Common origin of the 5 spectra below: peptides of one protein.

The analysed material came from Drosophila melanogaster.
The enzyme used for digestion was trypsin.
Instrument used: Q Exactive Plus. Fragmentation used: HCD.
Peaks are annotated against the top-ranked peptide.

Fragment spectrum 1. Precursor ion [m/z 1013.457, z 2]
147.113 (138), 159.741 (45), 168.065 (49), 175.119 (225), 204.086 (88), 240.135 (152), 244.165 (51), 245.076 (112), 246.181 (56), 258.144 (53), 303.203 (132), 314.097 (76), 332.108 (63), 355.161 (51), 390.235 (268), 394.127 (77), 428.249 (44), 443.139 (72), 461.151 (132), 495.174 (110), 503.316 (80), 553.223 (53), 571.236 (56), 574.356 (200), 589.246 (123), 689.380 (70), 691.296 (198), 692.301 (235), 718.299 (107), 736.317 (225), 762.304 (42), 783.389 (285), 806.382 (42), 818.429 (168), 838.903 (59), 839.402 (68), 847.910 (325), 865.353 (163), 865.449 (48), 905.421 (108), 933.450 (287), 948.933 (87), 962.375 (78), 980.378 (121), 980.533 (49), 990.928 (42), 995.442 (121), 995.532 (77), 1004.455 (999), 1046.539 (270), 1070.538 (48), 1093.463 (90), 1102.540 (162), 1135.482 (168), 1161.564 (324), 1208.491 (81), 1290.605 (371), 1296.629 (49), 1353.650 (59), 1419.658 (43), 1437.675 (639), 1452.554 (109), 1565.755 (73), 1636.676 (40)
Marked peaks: 147.113 [y1], 246.181 [y2], 303.203 [y3], 390.235 [y4], 503.316 [y5], 574.356 [y6], 689.380 [y7], 818.429 [y8], 933.450 [y9], 1046.539 [y10], 1161.564 [y11], 1290.605 [y12], 1437.675 [y13], 1565.755 [y14], 783.389 [y14 2+], 847.910 [y15 2+], 905.421 [y16 2+], 948.933 [y17 2+], 332.108 [b3], 461.151 [b4], 589.246 [b5], 736.317 [b6], 865.353 [b7], 980.378 [b8], 1093.463 [b9], 1208.491 [b10], 1452.554 [b12], 762.304 [b13 2+], 1636.676 [b14], 1419.658 [y13-H2O], 838.903 [y15-H2O 2+], 839.402 [y15-NH3 2+], 314.097 [b3-H2O], 443.139 [b4-H2O], 571.236 [b5-H2O], 718.299 [b6-H2O], 962.375 [b8-H2O], 1004.455 [p-H2O 2+], 240.135 [int EK-H2O], 245.076 [int DE], 258.144 [int EK]
Best match: ESDEKFEDIDEDALSGVK - 0.99

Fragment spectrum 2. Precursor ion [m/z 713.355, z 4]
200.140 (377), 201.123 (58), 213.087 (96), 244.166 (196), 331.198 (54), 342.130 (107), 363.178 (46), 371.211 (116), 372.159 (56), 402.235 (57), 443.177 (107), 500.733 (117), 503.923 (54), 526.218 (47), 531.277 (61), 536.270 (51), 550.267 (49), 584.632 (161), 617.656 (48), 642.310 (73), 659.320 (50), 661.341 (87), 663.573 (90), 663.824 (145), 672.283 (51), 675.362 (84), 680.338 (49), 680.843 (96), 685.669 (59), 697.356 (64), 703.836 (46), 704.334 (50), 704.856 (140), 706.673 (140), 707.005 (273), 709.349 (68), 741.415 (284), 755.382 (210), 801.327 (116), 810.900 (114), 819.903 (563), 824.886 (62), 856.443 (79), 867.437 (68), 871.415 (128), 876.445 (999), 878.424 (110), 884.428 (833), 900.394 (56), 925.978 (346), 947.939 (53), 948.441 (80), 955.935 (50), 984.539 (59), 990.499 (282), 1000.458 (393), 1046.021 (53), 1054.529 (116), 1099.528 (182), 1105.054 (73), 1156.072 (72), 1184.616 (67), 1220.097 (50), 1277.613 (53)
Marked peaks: 244.166 [y2], 331.198 [y3], 402.235 [y4], 531.277 [y5], 741.415 [y7], 371.211 [y7 2+], 856.443 [y8], 984.539 [y9], 1184.616 [y11], 661.341 [y12 2+], 704.856 [y13 2+], 755.382 [y14 2+], 503.923 [y14 3+], 819.903 [y15 2+], 876.445 [y16 2+], 584.632 [y16 3+], 925.978 [y17 2+], 617.656 [y17 3+], 990.499 [y18 2+], 1054.529 [y19 2+], 1105.054 [y20 2+], 1220.097 [y22 2+], 1277.613 [y23 2+], 884.428 [y24 3+], 663.573 [y24 4+], 200.140 [b2], 642.310 [b6], 871.415 [b8], 1000.458 [b9], 500.733 [b9 2+], 1099.528 [b10], 550.267 [b10 2+], 810.900 [y15-H2O 2+], 867.437 [y16-H2O 2+], 1046.021 [y19-NH3 2+], 363.178 [b7-H2O 2+], 213.087 [int PD], 342.130 [int PDE], 443.177 [int PDET], 672.283 [int PDETTQ], 663.824 [y24 4+ isotope]
Best match: AKPDETTQEVIETSHAEKDPIEASPK - 0.99

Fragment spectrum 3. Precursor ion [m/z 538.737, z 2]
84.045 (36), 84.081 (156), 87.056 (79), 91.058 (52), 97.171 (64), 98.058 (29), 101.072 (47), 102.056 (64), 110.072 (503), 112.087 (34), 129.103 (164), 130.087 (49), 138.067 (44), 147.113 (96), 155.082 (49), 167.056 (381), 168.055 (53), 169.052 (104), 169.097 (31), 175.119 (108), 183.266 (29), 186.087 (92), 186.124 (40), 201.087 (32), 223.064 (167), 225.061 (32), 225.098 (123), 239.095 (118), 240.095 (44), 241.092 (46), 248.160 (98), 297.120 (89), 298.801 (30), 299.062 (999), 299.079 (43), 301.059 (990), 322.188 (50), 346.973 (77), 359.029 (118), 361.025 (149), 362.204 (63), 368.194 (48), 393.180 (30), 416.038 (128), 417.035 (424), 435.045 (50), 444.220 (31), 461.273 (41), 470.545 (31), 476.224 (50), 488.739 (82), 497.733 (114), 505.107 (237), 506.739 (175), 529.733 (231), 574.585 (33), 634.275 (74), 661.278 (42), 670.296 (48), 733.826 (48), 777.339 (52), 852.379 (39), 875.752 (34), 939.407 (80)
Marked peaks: 147.113 [y1], 248.160 [y2], 362.204 [y3], 461.273 [y4], 852.379 [y7], 939.407 [y8], 225.098 [b2], 129.103 [y1-H2O], 130.087 [y1-NH3], 506.739 [p-CH4SO 2+], 529.733 [p-H2O 2+], 84.045 [immonium E-H2O], 84.081 [immonium K-NH3], 87.056 [immonium N], 102.056 [immonium E], 110.072 [immonium H]
Best match: HSDM(ox)EVNTK - 0.99

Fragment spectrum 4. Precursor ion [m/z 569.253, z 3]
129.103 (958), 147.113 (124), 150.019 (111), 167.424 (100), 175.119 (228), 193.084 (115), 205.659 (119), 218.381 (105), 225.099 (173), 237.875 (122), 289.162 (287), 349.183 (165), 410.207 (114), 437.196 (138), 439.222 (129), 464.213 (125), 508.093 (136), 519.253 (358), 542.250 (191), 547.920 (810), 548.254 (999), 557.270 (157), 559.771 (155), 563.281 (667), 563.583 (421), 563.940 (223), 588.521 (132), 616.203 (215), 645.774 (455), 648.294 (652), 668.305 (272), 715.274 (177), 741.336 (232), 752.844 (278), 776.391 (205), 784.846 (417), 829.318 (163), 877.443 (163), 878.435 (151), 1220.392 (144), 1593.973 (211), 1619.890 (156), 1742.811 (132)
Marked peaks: 175.119 [y1], 289.162 [y2], 519.253 [y4], 648.294 [y5], 776.391 [y6], 877.443 [y7], 439.222 [y7 2+], 741.336 [y12 2+], 784.846 [y13 2+], 225.099 [b2], 616.203 [b5], 715.274 [b6], 829.318 [b7], 752.844 [y13-CH4SO 2+], 547.920 [p-CH4SO 3+], 563.583 [p-NH3 3+], 548.254 [p-CH4SO 3+ isotope]
Best match: HSDM(ox)EVNTKETENR - 0.99

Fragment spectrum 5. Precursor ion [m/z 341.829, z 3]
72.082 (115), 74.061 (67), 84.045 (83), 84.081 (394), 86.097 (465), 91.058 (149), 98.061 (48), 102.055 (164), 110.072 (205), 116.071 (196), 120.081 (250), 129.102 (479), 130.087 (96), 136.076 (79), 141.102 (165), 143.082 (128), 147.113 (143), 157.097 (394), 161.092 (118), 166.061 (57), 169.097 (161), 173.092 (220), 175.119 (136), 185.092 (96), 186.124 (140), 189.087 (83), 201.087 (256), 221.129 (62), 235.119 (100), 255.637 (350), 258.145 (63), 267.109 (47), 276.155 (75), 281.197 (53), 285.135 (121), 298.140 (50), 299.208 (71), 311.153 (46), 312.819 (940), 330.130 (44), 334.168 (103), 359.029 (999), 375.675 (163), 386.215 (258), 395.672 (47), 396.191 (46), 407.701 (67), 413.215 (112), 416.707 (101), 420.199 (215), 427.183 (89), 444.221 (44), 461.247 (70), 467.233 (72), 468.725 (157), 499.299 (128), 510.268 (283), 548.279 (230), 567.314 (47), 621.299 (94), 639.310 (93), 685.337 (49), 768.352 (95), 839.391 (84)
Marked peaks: 147.113 [y1], 74.061 [y1 2+], 276.155 [y2], 413.215 [y3], 510.268 [y4], 255.637 [y4 2+], 639.310 [y5], 768.352 [y6], 839.391 [y7], 420.199 [y7 2+], 468.725 [y8 2+], 312.819 [y8 3+], 185.092 [b2], 129.102 [y1-H2O], 130.087 [y1-NH3], 258.145 [y2-H2O], 396.191 [y3-NH3], 621.299 [y5-H2O], 311.153 [y5-H2O 2+], 375.675 [y6-H2O 2+], 157.097 [a2], 298.140 [int PAE], 330.130 [int AEE], 427.183 [int PAEE], 84.045 [immonium E-H2O], 84.081 [immonium K-NH3], 102.055 [immonium E], 110.072 [immonium H]
Best match: SPAEEPHEK - 0.99

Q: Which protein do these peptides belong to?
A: Titin (clone 1.14, B7Z0I8).